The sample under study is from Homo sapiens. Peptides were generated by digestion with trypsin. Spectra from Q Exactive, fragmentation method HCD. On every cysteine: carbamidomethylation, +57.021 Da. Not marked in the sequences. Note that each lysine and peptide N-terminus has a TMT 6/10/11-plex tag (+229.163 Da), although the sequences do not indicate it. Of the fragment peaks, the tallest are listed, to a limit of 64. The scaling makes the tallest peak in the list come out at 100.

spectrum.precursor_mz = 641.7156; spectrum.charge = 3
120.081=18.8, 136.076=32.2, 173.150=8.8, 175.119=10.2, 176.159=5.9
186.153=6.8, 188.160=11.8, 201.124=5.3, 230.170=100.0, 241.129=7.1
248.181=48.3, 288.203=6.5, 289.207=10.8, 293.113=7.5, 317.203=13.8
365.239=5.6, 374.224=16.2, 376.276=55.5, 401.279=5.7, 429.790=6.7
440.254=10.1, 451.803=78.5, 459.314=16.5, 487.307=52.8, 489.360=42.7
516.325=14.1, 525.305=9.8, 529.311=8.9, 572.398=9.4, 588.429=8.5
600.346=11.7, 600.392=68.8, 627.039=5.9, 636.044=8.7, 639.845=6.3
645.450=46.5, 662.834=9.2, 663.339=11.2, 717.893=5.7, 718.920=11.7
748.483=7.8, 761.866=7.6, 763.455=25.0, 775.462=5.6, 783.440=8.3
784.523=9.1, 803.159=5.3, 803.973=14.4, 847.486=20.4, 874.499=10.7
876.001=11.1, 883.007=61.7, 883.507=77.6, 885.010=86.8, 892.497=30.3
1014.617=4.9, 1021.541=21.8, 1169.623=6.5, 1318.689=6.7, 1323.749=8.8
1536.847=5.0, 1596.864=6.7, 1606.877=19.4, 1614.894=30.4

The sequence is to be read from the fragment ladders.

Since the precursor at m/z 641.7156 has charge 3+, its neutral mass is 1922.125 Da.

y ladder as read from the C-terminus, with water plus a proton (19.018) as the base:
y1 376.276: +357.258 = K(+229.16)
y2 489.360: +113.084 = L/I
y3 588.429: +99.069 = V
y4 645.450: +57.021 = G
y(n) 1323.749: +678.299 = a gap of unknown composition
What remains between the final y ion and the whole peptide (MH+)? 599.38 = a gap of unknown composition

b ladder, read from the N-terminal end, beginning with a proton (1.007):
b1 317.203: +316.196 = S with the terminal +229.16
b2 374.224: +57.021 = G
b3 487.307: +113.083 = L/I
b4 600.392: +113.085 = L/I
b5 763.455: +163.063 = Y
b6 892.497: +129.042 = E
b7 1021.541: +129.044 = E

b 1021.541 plus y 645.450 differs from the neutral mass plus two protons by 257.15 = possibly R + T (order not shown)

So far the sequence reads SGLLYEE[257.15]GVLK, with masses in place of the unread parts. Leu and Ile weigh the same, so both are written L.

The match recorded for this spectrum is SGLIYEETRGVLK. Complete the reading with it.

The gap of 257.15 is TR, calculated 257.149.
Calculated mass 1922.124 Da; observed 1922.125 Da.

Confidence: 99%
Annotation: y1 = 376.276; y2 = 489.360; y3 = 588.429; y4 = 645.450; y5²⁺ = 401.279; y6²⁺ = 451.803; y7²⁺ = 516.325; y9 = 1323.749; y10²⁺ = 718.920; y11²⁺ = 775.462; y12²⁺ = 803.973; b1 = 317.203; b2 = 374.224; b3 = 487.307; b4 = 600.392; b5 = 763.455; b6 = 892.497; b7 = 1021.541; b9²⁺ = 639.845; b11²⁺ = 717.893; y5-NH3 = 784.523; y7-NH3 = 1014.617; b10-NH3 = 1318.689; a1 = 289.207; a3 = 459.314; a4 = 572.398; parent-NH3³⁺ = 636.044; int YE = 293.113; imm. Y = 136.076; cleaved tag = 230.170